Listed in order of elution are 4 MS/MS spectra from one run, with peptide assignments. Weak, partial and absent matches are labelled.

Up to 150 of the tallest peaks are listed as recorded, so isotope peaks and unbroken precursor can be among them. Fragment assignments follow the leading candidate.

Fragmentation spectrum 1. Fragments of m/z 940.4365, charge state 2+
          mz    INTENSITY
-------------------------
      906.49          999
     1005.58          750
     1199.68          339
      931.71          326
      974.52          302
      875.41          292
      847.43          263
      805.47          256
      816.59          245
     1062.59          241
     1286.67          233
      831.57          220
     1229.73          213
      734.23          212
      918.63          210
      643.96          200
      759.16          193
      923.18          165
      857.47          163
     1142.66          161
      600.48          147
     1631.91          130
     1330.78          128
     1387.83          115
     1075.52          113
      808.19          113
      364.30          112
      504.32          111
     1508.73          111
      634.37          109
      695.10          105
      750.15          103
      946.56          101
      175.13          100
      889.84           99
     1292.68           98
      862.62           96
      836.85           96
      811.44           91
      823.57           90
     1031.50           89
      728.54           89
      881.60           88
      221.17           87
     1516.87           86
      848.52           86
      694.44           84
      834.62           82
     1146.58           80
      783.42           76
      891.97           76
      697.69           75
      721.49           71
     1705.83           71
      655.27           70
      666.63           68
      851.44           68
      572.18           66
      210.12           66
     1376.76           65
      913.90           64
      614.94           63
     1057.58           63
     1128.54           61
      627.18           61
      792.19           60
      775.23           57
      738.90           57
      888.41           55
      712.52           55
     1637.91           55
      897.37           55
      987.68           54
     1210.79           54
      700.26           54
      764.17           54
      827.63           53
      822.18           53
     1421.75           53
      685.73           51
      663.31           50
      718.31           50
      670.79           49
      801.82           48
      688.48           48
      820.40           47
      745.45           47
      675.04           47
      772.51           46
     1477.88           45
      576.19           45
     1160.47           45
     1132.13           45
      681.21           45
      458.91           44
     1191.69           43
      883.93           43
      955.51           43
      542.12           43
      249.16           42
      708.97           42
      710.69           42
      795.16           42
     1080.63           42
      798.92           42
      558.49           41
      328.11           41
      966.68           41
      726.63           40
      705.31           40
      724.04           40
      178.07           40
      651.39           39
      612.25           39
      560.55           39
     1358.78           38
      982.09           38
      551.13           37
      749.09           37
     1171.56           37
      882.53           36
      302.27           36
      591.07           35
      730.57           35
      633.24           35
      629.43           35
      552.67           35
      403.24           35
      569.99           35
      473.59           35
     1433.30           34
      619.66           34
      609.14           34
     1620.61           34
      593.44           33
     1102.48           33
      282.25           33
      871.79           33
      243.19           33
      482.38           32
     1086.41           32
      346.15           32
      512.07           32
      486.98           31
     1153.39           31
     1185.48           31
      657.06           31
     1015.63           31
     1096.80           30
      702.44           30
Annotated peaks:
175.13: y1
403.24: y3
504.32: y4
805.47: y7
906.49: y8
1005.58: y9
1199.68: y10
600.48: y10^2
1286.67: y11
643.96: y11^2
1387.83: y12
694.44: y12^2
1516.87: y13
759.16: y13^2
1631.91: y14
816.59: y14^2
249.16: b2
364.30: b3
875.41: b7
974.52: b8
1075.52: b9
1146.58: b10
1376.76: b12
1705.83: b15
888.41: y8-H2O
750.15: y13-H2O^2
346.15: b3-H2O
576.19: b5-H2O
663.31: b6-H2O
857.47: b7-H2O
1057.58: b9-H2O
1128.54: b10-H2O
221.17: a2
847.43: a7
931.71: p-H2O^2
Candidates, best first:
  TFDETSH[Carbamidomethyl]VTATETVER | 75%

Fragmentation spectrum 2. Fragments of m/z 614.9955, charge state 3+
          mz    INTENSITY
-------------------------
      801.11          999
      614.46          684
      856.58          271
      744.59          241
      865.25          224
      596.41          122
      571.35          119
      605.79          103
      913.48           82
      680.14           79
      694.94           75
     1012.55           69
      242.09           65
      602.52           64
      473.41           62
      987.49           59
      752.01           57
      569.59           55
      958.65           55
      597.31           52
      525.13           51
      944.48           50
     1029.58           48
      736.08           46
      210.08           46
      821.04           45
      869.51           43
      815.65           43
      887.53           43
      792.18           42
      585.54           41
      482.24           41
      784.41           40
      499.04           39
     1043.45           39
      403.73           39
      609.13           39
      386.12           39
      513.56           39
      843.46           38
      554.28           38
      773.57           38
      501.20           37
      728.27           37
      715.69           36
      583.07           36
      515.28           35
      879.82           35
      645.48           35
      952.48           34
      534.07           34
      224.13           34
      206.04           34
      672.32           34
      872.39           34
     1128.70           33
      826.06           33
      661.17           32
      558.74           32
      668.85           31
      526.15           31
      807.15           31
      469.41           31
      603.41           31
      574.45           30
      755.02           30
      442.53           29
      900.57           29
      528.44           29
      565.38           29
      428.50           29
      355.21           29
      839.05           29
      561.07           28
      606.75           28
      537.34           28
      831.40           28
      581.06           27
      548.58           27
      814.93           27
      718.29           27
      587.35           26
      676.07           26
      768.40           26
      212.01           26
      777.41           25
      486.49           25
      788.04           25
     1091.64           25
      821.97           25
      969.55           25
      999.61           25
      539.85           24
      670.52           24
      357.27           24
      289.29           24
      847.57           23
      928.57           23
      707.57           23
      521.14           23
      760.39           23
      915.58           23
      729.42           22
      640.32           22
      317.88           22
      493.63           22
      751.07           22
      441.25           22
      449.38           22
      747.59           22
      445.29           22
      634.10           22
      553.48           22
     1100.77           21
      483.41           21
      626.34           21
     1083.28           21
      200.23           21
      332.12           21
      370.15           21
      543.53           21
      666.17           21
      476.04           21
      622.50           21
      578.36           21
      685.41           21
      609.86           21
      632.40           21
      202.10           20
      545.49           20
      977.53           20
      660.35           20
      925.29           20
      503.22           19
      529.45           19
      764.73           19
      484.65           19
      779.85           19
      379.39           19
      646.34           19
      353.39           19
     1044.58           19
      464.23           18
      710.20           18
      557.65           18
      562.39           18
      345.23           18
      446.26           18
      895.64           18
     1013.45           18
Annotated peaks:
289.29: y2
473.41: y4
602.52: y5
744.59: y12^2
801.11: y13^2
865.25: y14^2
999.61: b8
571.35: y14-H2O^3
596.41: b5-NH3
597.31: b5-NH3 M+1
603.41: y5 M+1
Candidates, best first:
  IQLEERTEQLEALNR as its M+1 isotope | 99%

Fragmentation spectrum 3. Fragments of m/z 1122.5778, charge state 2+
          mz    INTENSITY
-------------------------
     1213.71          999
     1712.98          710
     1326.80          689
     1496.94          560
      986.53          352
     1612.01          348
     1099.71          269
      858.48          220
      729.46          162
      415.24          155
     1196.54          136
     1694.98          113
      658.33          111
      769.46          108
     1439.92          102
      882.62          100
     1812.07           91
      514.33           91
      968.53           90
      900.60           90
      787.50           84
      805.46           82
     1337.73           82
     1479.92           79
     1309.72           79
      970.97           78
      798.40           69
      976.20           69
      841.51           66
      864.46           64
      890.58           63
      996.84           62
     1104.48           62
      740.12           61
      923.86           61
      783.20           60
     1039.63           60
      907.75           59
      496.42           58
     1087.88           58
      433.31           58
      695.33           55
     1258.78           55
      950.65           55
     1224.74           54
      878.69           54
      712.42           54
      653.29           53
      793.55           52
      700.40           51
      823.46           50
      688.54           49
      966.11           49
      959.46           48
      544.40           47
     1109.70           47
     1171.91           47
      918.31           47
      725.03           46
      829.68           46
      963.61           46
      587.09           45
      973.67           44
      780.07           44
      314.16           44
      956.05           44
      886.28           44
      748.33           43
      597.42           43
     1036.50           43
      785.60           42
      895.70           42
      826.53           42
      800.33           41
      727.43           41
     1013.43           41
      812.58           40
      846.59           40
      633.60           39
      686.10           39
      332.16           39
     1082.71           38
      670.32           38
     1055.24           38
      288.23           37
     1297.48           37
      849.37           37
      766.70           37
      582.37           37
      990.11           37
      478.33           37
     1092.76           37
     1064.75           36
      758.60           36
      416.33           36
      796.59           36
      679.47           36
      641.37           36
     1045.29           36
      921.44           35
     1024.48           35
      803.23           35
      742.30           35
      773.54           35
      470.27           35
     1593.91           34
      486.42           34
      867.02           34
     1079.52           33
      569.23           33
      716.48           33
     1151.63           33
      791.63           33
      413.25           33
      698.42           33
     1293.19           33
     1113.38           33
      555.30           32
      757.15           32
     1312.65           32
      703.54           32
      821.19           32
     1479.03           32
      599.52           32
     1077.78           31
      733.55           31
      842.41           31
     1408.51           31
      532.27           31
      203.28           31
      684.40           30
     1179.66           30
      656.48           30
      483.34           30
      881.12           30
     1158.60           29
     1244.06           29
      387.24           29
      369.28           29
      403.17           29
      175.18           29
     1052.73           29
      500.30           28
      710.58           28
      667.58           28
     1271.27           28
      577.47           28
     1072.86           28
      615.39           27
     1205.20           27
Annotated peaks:
288.23: y2
544.40: y4
658.33: y5
729.46: y6
858.48: y7
986.53: y8
1099.71: y9
1213.71: y10
1326.80: y11
1439.92: y12
1496.94: y13
1612.01: y14
1712.98: y15
1812.07: y16
203.28: b2
332.16: b3
433.31: b4
532.27: b5
748.33: b7
805.46: b8
1258.78: b12
641.37: y5-NH3
712.42: y6-NH3
841.51: y7-NH3
968.53: y8-H2O
1309.72: y11-NH3
1479.92: y13-NH3
1593.91: y14-H2O
1694.98: y15-H2O
314.16: b3-H2O
415.24: b4-H2O
514.33: b5-H2O
615.39: b6-H2O
787.50: b8-H2O
900.60: b9-H2O
890.58: a9
842.41: y7-NH3 M+1
Candidates, best first:
  TTETVTDGLINLQEANQQLR | 99%

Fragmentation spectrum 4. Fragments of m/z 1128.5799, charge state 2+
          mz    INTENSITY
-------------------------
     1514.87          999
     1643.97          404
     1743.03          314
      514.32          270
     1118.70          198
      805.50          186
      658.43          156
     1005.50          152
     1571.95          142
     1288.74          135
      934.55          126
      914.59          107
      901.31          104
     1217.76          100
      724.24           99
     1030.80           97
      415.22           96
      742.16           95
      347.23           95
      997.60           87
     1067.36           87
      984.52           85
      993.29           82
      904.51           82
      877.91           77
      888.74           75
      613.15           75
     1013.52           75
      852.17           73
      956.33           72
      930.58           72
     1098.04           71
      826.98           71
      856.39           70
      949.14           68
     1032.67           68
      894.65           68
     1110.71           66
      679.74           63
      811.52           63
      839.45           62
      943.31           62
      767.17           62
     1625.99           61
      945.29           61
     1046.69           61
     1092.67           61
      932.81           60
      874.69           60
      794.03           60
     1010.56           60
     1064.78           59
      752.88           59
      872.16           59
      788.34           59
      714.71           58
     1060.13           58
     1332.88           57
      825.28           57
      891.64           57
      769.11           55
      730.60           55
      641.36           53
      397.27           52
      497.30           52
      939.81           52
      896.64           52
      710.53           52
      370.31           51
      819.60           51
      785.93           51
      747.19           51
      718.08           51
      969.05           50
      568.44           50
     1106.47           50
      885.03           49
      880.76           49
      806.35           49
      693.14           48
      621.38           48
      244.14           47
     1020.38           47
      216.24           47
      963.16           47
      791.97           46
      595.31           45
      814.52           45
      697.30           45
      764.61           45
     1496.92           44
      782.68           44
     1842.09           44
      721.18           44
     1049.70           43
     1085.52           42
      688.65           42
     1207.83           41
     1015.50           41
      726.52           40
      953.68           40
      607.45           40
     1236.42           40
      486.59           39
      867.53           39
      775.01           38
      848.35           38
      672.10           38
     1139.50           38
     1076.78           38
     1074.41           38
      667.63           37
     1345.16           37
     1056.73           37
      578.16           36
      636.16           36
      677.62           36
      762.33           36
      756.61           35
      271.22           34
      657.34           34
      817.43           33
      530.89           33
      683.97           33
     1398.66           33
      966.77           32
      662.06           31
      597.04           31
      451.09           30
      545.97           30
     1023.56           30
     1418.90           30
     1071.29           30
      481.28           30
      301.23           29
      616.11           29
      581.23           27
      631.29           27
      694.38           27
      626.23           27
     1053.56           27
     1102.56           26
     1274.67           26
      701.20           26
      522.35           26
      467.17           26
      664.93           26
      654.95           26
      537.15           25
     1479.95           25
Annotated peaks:
347.23: y3
658.43: y6
805.50: y7
934.55: y8
1005.50: y9
1118.70: y10
1217.76: y11
1288.74: y12
1514.87: y14
1643.97: y15
1743.03: y16
1842.09: y17
244.14: b2
301.23: b3
415.22: b4
514.32: b5
839.45: b8
641.36: y6-NH3
1496.92: y14-H2O
397.27: b4-H2O
497.30: b5-NH3
595.31: b6-H2O
216.24: a2
811.52: a8
806.35: y7 M+1
Candidates, best first:
  [Carbamidomethyl]-SVGNVVEPEAVLAEFPVDATR | 65%

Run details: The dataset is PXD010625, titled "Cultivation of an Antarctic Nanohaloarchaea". The study cultivates the Antarctic nanohaloarchaeon Candidatus Nanohaloarchaeum antarcticus and shows it depends on the haloarchaeal host Halorubrum lacusprofundi. Proteomics of an enrichment co-culture rich in the nanohaloarchaeon assessed its metabolic pathways and the very large SPEARE protein. Protein from one culture was separated by gel electrophoresis into molecular-weight slices, and each slice was analysed. Sample details: run type: fraction series; organism: Candidatus Nanohaloarchaeum antarcticus with Halorubrum lacusprofundi (enrichment co-culture); material: cells (whole cell protein extract); extract: SDS-PAGE gel slice, in-gel trypsin digest; fraction: gel slice 175-315 kDa. Cleaved with trypsin. The peptides were measured on Orbitrap Fusion Lumos. Fragment m/z values are accurate only to about 0.5.